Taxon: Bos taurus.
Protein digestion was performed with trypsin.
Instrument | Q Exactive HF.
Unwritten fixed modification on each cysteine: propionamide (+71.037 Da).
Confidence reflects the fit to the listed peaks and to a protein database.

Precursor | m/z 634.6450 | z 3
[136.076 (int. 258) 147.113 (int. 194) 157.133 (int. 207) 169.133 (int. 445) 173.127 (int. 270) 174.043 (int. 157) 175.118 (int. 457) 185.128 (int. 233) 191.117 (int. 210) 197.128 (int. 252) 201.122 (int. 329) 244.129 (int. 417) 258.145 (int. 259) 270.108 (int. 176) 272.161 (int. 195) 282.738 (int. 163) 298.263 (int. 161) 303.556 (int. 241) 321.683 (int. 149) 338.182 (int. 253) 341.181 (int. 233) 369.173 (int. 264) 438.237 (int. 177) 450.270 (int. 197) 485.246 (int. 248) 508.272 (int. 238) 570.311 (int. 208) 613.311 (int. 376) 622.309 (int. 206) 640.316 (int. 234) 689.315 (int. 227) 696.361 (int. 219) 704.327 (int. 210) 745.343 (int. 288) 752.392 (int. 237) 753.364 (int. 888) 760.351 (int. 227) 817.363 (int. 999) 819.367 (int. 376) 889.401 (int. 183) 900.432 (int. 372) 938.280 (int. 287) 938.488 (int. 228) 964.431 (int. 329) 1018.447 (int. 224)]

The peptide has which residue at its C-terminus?
Arginine (R)

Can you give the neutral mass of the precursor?
1900.913 Da, found by subtracting 1.00728 from the m/z and multiplying the difference by 3.

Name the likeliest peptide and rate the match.
N(+0.98)GPVSIAINAFGM(+15.99)QFYR
Match confidence: 95%

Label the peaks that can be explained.
y1	175.118
y2	338.182
y3	485.246
y4	613.311
y5	760.351
y6	817.363
y7	964.431
b3	270.108
b4	369.173
b10	938.488
y6-CH4SO	753.364
y7-CH4SO	900.432
y8-NH3	1018.447
b7-H2O	622.309
a4	341.181
int. SIA	272.161
Y immonium	136.076

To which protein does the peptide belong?
Cathepsin F (CTSF, Q0VCU3), residues 373 to 389.

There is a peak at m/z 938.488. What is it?
The annotation at m/z 938.488 is b10, which stands for the first 10 residues (NGPVSIAINA), charge 1+.